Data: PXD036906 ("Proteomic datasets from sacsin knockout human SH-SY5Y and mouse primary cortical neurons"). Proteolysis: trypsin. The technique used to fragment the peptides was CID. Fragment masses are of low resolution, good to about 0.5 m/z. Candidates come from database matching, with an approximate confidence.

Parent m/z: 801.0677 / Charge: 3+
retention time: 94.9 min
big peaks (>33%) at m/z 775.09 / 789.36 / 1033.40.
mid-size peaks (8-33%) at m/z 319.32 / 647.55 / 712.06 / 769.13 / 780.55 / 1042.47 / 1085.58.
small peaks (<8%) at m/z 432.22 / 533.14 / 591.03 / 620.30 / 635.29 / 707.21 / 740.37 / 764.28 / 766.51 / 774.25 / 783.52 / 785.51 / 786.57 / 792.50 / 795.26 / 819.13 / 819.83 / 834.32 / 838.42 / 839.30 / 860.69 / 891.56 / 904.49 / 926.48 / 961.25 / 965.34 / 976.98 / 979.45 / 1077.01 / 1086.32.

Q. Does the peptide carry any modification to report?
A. The answer is yes: a TMT 6/10/11-plex tag on the N-terminus.

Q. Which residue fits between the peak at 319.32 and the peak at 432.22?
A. The step is 112.90; leucine or isoleucine (L/I) has residue mass 113.08 and matches it.

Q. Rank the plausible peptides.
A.
* (tmt)-EYIAQMSQLEGGTGSSTISGR (prob. 99%)

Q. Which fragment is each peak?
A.
319.32 → y3
432.22 → y4
533.14 → y5
620.30 → y6
707.21 → y7
764.28 → y8
979.45 → y11
635.29 → b3
834.32 → b5
965.34 → b6
647.55 → b9^2+
712.06 → b10^2+
740.37 → b11^2+
769.13 → b12^2+
891.56 → b15^2+
1042.47 → b18^2+
1085.58 → b19^2+
1033.40 → b18-H2O^2+

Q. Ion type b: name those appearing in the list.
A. b3, b5, b6, b9, b10, b11, b12, b15, b18 and b19.

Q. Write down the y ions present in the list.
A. y3, y4, y5, y6, y7, y8 and y11.